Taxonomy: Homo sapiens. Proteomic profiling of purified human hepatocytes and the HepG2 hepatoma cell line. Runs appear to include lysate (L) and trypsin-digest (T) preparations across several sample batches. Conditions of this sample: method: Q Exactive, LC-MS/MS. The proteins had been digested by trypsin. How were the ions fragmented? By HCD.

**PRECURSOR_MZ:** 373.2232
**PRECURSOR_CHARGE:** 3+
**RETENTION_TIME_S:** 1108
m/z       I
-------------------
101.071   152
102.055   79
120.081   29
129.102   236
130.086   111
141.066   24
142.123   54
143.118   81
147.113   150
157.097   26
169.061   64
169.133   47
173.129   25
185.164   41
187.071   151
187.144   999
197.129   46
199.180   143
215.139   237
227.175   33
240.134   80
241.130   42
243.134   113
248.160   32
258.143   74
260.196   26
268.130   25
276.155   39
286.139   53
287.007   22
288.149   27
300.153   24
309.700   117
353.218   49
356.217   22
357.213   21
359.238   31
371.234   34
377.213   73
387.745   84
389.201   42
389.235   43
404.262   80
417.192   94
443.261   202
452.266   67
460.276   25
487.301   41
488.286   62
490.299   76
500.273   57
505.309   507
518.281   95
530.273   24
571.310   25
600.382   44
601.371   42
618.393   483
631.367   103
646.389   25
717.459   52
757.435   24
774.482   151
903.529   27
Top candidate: TLEGVITRTK (99%)
PTMs: none
Elemental formula: C48H88N14O16
Monoisotopic mass: 1116.6503 Da
Precursor mass error: -2.2 ppm
Share of listed intensity explained: 72%
Peak labels: immonium E 102.055, y1-18 129.102, y1-17 130.086, y1 147.113, int GV 157.097, int EG-18 169.061, int EG 187.071, a2 187.144, b2-18 197.129, b2 215.139, int LE 243.134, y2 248.160, int EGV-18 268.130, int EGV 286.139, int LEG 300.153, y5^2+ 309.700, y6^2+ 359.238, y7^2+ 387.745, y3 404.262, y8-18^2+ 443.261, y8^2+ 452.266, y4-18 487.301, y4-17 488.286, b5 500.273, y4 505.309, y5-18 600.382, y5-17 601.371, y5 618.393, y6 717.459, y7 774.482, y8 903.529